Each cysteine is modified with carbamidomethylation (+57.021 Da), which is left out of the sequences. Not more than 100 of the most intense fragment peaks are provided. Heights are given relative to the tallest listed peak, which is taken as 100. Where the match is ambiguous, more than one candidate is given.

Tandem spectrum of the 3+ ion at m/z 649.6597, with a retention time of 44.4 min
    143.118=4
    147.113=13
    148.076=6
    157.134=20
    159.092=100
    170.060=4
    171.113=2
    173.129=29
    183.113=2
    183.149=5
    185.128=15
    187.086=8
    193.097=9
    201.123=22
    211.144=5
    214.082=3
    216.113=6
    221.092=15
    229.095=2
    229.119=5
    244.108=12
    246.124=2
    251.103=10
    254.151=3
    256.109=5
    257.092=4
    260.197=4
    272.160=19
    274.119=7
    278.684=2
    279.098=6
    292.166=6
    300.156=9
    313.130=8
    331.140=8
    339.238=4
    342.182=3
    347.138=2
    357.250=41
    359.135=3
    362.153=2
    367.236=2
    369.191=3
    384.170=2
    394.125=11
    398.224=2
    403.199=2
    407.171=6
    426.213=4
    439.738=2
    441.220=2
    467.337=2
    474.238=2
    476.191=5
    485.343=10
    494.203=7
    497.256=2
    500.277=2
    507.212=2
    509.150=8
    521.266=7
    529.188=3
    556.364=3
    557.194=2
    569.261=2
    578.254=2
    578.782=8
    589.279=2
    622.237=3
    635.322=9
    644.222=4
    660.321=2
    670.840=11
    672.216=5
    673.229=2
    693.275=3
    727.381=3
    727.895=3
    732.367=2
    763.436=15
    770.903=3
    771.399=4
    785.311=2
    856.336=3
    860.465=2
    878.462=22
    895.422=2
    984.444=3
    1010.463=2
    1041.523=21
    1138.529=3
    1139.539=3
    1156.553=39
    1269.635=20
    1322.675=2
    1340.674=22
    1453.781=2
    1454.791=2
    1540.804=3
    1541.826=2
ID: YGWSIALDYDDYKPLK
Reliability: 99%
Mods: none
Molecular formula: C93H131N19O27
Theoretical neutral mass: 1945.9462 Da
Matched intensity: 83%
Backbone bonds with an ion: 13 of 15
Measured neutral mass: 1945.957 Da
Order taken from the database: Y1-G2, D11-Y12
Interpreted peaks:
147.11,y1
260.20,y2
357.25,y3
485.34,y4
763.44,y6
878.46,y7
439.74,y7^2+
1041.52,y8
521.27,y8^2+
1156.55,y9
578.78,y9^2+
1269.64,y10
635.32,y10^2+
1340.67,y11
670.84,y11^2+
727.38,y12^2+
770.90,y13^2+
221.09,b2
407.17,b3
494.20,b4
339.24,y3-H2O
467.34,y4-H2O
1322.68,y11-H2O
476.19,b4-H2O
589.28,b5-H2O
660.32,b6-H2O
193.10,a2
157.13,internal-IA-CO
173.13,internal-SI-CO
183.11,internal-SI-H2O
183.15,internal-PL-CO
185.13,internal-IA
201.12,internal-SI
211.14,internal-PL
216.11,internal-GW-CO
229.12,internal-LD
244.11,internal-GW
246.12,internal-WS-CO
251.10,internal-DY-CO
254.15,internal-SIA-H2O
256.11,internal-WS-H2O
272.16,internal-SIA
274.12,internal-WS
279.10,internal-DY
292.17,internal-YK
300.16,internal-ALD
313.13,internal-GWS-H2O
331.14,internal-GWS
394.13,internal-DYD
507.21,internal-LDYD
509.15,internal-DYDD
159.09,immonium W
771.40,y13^2+ M+1

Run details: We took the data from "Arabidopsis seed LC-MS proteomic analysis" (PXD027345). Organism of origin: Arabidopsis thaliana. Conditions of this sample: strain: Columbia-0; material: germinating seeds; genotype: wild type; extract: total protein, chloroform/methanol precipitation, tryptic digest. Peptides were produced with trypsin as the protease. Acquisition details: instrument Q Exactive HF, fragmentation HCD.